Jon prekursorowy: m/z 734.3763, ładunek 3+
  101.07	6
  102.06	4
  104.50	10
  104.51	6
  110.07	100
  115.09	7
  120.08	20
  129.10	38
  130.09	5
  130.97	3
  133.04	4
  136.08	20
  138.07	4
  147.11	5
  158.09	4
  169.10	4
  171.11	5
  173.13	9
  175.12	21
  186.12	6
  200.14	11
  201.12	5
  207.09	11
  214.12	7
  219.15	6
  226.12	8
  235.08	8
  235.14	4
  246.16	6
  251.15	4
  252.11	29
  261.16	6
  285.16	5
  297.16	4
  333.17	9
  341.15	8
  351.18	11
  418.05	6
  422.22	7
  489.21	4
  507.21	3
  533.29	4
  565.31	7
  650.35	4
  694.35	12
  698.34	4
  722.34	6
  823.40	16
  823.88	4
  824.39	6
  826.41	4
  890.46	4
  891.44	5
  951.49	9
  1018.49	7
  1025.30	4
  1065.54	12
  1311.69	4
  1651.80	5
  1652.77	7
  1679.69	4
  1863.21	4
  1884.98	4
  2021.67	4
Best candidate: HNVAKPQDFVNKEETFAAR
Match confidence: very high, 99%
Modified residues: none
Chemical formula: C97H149N29O30
Precursor error: +2.1 ppm
Bond coverage: 12 of 18
From protein: Binding-protein-dependent transport protein (Periplasmic) (BB4028, A0A0H3LYG3)
Location: 164-182
Stretches of unproven order: H1-N2, P6-D8, F9-V10, T15-A17
Marked peaks:
  101.07	6 Q immonium
  102.06	4 E immonium
  104.50	10 ?
  104.51	6 ?
  110.07	100 H immonium
  115.09	7 ?
  120.08	20 F immonium
  129.10	38 ?
  130.09	5 ?
  130.97	3 ?
  133.04	4 ?
  136.08	20 ?
  138.07	4 ?
  147.11	5 ?
  158.09	4 y1-17
  169.10	4 ?
  171.11	5 int(VA)
  173.13	9 ?
  175.12	21 y1
  186.12	6 int(NV-28)
  200.14	11 int(AK)
  201.12	5 ?
  207.09	11 ?
  214.12	7 int(NV)
  219.15	6 ?
  226.12	8 int(PQ)
  235.08	8 b2-17
  235.14	4 ?
  246.16	6 y2
  251.15	4 ?
  252.11	29 b2
  261.16	6 ?
  285.16	5 int(NVA)
  297.16	4 ?
  333.17	9 b3-18
  341.15	8 int(PQD)
  351.18	11 b3
  418.05	6 ?
  422.22	7 b4
  489.21	4 ?
  507.21	3 int(EETF)
  533.29	4 b5-17
  565.31	7 y5
  650.35	4 ?
  694.35	12 y6
  698.34	4 ?
  722.34	6 ?
  823.40	16 y7
  823.88	4 ?
  824.39	6 ?
  826.41	4 y14^2+
  890.46	4 b8
  891.44	5 ?
  951.49	9 y8
  1018.49	7 ?
  1025.30	4 ?
  1065.54	12 y9
  1311.69	4 ?
  1651.80	5 ?
  1652.77	7 ?
  1679.69	4 ?
  1863.21	4 ?
  1884.98	4 ?
  2021.67	4 ?

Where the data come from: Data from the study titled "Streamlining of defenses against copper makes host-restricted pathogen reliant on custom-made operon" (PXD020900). Sample species: Bordetella bronchiseptica. Recorded for this sample: material: cells; medium: Stainer-Scholte medium. Digestion: trypsin. The instrument in this experiment was Q Exactive.